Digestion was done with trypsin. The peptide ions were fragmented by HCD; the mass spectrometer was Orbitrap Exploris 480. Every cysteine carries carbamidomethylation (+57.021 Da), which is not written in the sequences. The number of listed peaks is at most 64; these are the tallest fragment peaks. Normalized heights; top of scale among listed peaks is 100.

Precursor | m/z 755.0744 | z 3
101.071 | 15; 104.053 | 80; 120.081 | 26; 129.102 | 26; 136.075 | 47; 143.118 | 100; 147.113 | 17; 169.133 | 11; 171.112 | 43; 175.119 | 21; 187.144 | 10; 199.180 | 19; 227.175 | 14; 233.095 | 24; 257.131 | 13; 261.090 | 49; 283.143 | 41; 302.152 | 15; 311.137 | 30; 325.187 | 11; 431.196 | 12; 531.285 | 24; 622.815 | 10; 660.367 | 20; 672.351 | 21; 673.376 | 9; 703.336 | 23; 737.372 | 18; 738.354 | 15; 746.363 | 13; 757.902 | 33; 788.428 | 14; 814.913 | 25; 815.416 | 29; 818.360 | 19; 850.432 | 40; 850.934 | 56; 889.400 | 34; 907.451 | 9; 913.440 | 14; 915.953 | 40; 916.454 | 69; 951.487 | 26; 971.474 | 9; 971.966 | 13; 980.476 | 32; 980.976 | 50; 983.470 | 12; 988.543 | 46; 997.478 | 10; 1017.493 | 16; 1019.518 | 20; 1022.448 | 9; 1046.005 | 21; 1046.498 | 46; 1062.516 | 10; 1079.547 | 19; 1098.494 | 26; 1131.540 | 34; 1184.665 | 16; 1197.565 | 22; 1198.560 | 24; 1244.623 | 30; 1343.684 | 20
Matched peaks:
147.113  y1 +K
660.367  y7
788.428  y8 +Q
951.487  y9 +Y
1079.547  y10 +Q
988.543  b9
1184.665  b11 +PV
129.102  y1-H2O
1062.516  y10-NH3
101.071  imm. Q
120.081  imm. F
136.075  imm. Y
Leading candidate: KGQVLFSIDPVQYQAAVNSAK
Conf.: 0.90
Runners-up: none found
Mods: none
Theoretical neutral mass: 2262.2008 Da
Precursor error: +0.2 ppm
Matched intensity: 17%
Cleavages seen: 6 of 20
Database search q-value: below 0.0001
Observed mass: 2262.201 Da
Order not fixed by the main ion series: K1-D9, P10-V11, A15-A20
Probable co-eluting peptide: GIMEMADGIVINKADGDNLER (3+, m/z 754.36): b2 171.112, y1 175.119, b3 302.152, b4 431.196, y4 531.285, y6 703.336, y7 818.360, y8 889.400, y9 1017.493, y10 1131.540, y11 1244.623, y12 1343.684